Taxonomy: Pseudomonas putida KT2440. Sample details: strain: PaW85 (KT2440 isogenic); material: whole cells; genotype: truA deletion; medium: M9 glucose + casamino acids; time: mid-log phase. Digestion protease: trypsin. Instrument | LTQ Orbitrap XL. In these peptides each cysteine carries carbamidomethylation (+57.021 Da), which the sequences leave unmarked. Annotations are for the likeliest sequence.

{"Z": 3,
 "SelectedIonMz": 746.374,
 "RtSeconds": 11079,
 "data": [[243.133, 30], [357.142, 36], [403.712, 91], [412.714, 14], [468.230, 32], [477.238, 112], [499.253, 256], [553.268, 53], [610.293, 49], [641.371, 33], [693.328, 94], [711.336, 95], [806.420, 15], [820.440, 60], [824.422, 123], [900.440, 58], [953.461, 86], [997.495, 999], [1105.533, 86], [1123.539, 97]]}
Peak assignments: y5 at 641.371, y8 +GSD at 900.440, y9 +P at 997.495, y9^2 at 499.253, b6 at 610.293, b7 +T at 711.336, b8 +L at 824.422, b8^2 at 412.714, b9 +E at 953.461, b9^2 at 477.238, b7-18 at 693.328, b8-18 at 806.420, b8-18^2 at 403.712, b9-18^2 at 468.230, b11-18 at 1123.539, LE internal at 243.133, PGSD internal at 357.142
Peptide candidates:
1) GHSQSLTLESTVPGSDLSFFK: 0.90
Molecular formula: C99H153N25O34 | Theoretical neutral mass: 2236.1012 Da | Share of listed intensity explained: 92% | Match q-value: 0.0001 | Protein match: Outer membrane protein assembly factor BamA (bamA, Q88MH2) | Order taken from the database: G1-L6, S10-V12, G14-D16, L17-K21